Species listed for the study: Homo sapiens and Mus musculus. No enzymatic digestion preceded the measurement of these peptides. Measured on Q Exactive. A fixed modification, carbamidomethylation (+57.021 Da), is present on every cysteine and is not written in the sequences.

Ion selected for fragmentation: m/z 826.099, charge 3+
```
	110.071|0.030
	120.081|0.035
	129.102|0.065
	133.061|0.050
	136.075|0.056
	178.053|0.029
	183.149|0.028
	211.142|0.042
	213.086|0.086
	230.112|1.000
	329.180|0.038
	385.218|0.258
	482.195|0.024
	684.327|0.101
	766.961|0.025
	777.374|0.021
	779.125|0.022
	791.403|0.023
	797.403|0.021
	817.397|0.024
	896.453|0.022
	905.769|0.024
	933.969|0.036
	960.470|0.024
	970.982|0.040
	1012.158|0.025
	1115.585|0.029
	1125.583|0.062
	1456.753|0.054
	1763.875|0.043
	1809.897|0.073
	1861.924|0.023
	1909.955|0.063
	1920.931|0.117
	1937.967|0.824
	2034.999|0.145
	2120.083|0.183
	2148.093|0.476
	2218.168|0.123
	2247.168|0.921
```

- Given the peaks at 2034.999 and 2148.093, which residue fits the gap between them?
  The gap equals 113.094 and corresponds to leucine or isoleucine (L/I), which has a residue mass of 113.084.

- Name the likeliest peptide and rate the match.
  {"RLDPSDAKFVDVIHTDGAPIVPN": "99%"}

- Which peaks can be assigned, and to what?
  110.07 = Imm-H, 120.08 = Imm-F, 133.06 = y1, 183.15 = internal-PI-CO, 211.14 = internal-PI, 213.09 = y2-NH3, 230.11 = y2, 329.18 = y3, 385.22 = b3, 684.33 = b6, 797.40 = y15(2+), 896.45 = b16-H2O(2+), 933.97 = b17(2+), 960.47 = b18-H2O(2+), 1115.59 = y11-H2O, 1456.75 = b13, 1809.90 = b16, 1909.96 = a18, 1920.93 = b18-NH3, 1937.97 = b18, 2035.00 = b19, 2148.09 = b20, 2247.17 = b21